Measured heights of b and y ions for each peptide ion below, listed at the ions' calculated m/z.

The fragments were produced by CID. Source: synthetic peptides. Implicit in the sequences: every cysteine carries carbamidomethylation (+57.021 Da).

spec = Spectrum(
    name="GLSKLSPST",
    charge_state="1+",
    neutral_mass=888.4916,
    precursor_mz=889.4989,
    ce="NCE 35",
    peaks=[(304.150,1,"y3"),(386.240,8,"b4"),(499.324,29,"b5"),(586.356,100,"b6"),(632.361,10,"y6"),(683.409,5,"b7"),(719.393,12,"y7"),(770.441,33,"b8")]
)

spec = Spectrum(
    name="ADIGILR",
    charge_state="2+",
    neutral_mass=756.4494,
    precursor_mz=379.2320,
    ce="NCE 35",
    peaks=[(175.119,10,"y1"),(187.071,20,"b2"),(229.658,2,"y4^2+"),(286.200,42,"y5^2+"),(288.203,29,"y2"),(300.155,31,"b3"),(343.713,47,"y6^2+"),(357.177,55,"b4"),(401.287,19,"y3"),(458.309,100,"y4"),(470.261,16,"b5"),(571.393,55,"y5"),(583.345,5,"b6"),(686.420,3,"y6")]
)

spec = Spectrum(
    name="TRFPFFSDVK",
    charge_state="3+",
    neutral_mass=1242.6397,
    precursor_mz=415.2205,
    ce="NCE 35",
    peaks=[(129.582,2,"b2^2+"),(147.113,1,"y1"),(203.116,1,"b3^2+"),(246.181,22,"y2"),(251.642,25,"b4^2+"),(258.156,4,"b2"),(298.158,36,"y5^2+"),(325.176,54,"b5^2+"),(361.208,3,"y3"),(398.711,57,"b6^2+"),(405.224,25,"b3"),(442.227,4,"b7^2+"),(448.240,47,"y4"),(493.753,5,"y8^2+"),(499.740,15,"b8^2+"),(502.277,4,"b4"),(549.274,1,"b9^2+"),(595.309,100,"y5"),(649.346,27,"b5"),(742.377,4,"y6"),(796.414,1,"b6")]
)

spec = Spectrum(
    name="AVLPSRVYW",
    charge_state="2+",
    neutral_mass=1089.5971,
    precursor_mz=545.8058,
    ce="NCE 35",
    peaks=[(171.113,8,"b2"),(205.097,7,"y1"),(284.197,23,"b3"),(368.160,10,"y2"),(404.211,37,"y6^2+"),(443.761,3,"b8^2+"),(460.753,76,"y7^2+"),(624.383,2,"b6"),(710.362,2,"y5"),(723.451,13,"b7"),(807.415,100,"y6"),(886.515,23,"b8"),(920.499,16,"y7")]
)

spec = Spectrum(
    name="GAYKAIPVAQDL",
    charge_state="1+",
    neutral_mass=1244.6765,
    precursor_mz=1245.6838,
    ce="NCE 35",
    peaks=[(420.224,2,"b4"),(446.225,3,"y4"),(491.261,8,"b5"),(604.345,50,"b6"),(642.346,100,"y6"),(701.398,2,"b7"),(755.430,16,"y7"),(800.466,19,"b8"),(826.467,3,"y8"),(871.504,25,"b9"),(954.562,10,"y9"),(999.562,25,"b10"),(1114.589,45,"b11"),(1117.625,9,"y10")]
)

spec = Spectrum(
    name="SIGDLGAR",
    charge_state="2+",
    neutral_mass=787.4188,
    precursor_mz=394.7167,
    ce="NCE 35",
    peaks=[(175.119,2,"y1"),(201.123,28,"b2"),(246.156,1,"y2"),(258.145,2,"b3"),(303.178,8,"y3"),(351.201,2,"y7^2+"),(373.172,4,"b4"),(416.262,5,"y4"),(486.256,4,"b5"),(531.289,2,"y5"),(588.310,100,"y6")]
)

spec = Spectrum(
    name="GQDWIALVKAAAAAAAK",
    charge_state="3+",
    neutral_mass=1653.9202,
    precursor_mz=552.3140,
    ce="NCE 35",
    peaks=[(186.087,5,"b2"),(301.114,2,"b3"),(386.737,5,"y9^2+"),(431.261,1,"y5"),(436.272,3,"y10^2+"),(487.194,2,"b4"),(492.814,5,"y11^2+"),(502.298,3,"y6"),(528.332,15,"y12^2+"),(573.336,3,"y7"),(584.874,6,"y13^2+"),(600.278,2,"b5"),(644.373,6,"y8"),(677.914,10,"y14^2+"),(735.427,100,"y15^2+"),(883.467,2,"b8")]
)

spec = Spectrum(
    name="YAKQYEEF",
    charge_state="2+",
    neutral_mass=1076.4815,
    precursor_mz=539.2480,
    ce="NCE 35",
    peaks=[(166.086,26,"y1"),(235.108,18,"b2"),(295.129,10,"y2"),(363.203,5,"b3"),(392.187,7,"b6^2+"),(422.198,4,"y6^2+"),(424.171,11,"y3"),(456.709,100,"b7^2+"),(457.716,3,"y7^2+"),(491.261,12,"b4"),(587.235,6,"y4"),(654.325,19,"b5"),(715.293,7,"y5"),(783.367,56,"b6"),(843.388,47,"y6"),(912.410,73,"b7"),(914.425,9,"y7")]
)

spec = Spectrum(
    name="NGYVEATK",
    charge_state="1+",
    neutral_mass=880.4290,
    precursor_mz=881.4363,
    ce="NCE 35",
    peaks=[(248.160,3,"y2"),(319.198,43,"y3"),(335.135,67,"b3"),(434.203,25,"b4"),(448.240,100,"y4"),(547.309,68,"y5"),(563.246,25,"b5"),(634.283,34,"b6"),(710.372,37,"y6"),(735.331,50,"b7"),(767.393,37,"y7")]
)

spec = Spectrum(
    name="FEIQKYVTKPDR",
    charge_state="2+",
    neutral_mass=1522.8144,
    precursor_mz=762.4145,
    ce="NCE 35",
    peaks=[(277.118,23,"b2"),(387.199,31,"y3"),(390.202,7,"b3"),(405.213,2,"b6^2+"),(503.788,8,"y8^2+"),(515.294,17,"y4"),(518.261,8,"b4"),(567.817,7,"y9^2+"),(616.341,43,"y5"),(624.359,57,"y10^2+"),(646.356,6,"b5"),(688.880,7,"y11^2+"),(715.410,49,"y6"),(809.419,19,"b6"),(878.473,100,"y7"),(908.488,20,"b7"),(1006.568,46,"y8"),(1009.535,12,"b8"),(1134.627,16,"y9"),(1137.630,14,"b9"),(1247.711,5,"y10"),(1349.710,27,"b11")]
)

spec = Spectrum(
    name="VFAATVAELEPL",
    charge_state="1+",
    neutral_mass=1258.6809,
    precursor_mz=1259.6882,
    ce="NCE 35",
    peaks=[(589.334,2,"b6"),(660.372,1,"b7"),(671.361,2,"y6"),(789.414,5,"b8"),(871.477,6,"y8"),(902.498,17,"b9"),(942.514,17,"y9"),(1013.551,100,"y10"),(1031.541,96,"b10"),(1128.594,7,"b11")]
)